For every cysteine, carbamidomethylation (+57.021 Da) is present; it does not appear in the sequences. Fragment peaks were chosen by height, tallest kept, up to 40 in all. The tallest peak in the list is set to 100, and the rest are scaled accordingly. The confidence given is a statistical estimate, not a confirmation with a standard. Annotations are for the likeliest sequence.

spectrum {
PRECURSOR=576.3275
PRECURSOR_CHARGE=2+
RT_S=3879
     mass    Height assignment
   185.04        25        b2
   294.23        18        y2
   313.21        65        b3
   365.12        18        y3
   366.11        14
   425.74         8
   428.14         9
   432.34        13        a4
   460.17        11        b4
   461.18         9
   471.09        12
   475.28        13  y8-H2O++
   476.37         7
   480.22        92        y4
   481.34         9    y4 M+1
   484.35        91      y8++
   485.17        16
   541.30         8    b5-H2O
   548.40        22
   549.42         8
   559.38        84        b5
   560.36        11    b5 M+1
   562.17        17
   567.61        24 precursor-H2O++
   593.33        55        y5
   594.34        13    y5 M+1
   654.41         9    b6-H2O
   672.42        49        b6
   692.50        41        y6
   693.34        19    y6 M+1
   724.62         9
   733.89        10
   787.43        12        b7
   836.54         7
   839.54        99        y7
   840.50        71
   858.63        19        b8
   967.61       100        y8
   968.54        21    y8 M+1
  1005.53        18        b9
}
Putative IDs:
1) AIQFVIDAFK - 0.99
Chemical formula: C56H86N12O14
Calculated mass: 1150.6386 Da
Precursor mass error: +1.6 ppm
Share of listed intensity explained: 81%
Bonds covered: 8 of 9
Residues whose order the peaks leave open: A1-I2

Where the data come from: Organism: Cutibacterium granulosum DSM 20700. Proteins were proteolysed with trypsin. Mass spectrometer Orbitrap Fusion Lumos, fragmentation CID. Fragment tolerance: 0.5 m/z.